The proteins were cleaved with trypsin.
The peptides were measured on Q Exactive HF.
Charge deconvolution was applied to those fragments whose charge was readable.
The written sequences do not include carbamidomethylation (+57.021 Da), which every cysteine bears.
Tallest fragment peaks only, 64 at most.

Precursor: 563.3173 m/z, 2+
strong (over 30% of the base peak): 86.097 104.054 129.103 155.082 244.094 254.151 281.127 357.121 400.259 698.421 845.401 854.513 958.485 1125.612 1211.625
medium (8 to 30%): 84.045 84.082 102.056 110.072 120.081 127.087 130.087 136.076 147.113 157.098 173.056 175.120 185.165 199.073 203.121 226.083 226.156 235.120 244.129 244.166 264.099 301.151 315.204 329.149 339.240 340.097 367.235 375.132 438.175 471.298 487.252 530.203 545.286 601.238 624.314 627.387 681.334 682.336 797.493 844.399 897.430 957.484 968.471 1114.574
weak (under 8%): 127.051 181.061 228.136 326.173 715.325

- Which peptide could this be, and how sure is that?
  N[+0.9840]GVGVAGVAPGVK
Match confidence: 98%

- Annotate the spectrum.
  84.08	K-NH3 immonium
129.10	y1-H2O
130.09	y1-NH3
147.11	y1
173.06	b2
244.13	a3
301.15	a4
329.15	b4
400.26	y4
471.30	y5
627.39	y7
698.42	y8
797.49	y9
854.51	y10

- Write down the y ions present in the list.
  y1, y4, y5, y7, y8, y9 and y10.

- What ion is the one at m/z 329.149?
  The annotation at m/z 329.149 is b4, which stands for the first 4 residues (NGVG), charge 1+.

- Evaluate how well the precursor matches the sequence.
  Theoretical m/z = 563.3168, thus error = +1.0 ppm.

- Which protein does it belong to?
  Thermophilic serine proteinase (SRIMR7_31970, A0ABY3Z8Z8), residues 245 to 257.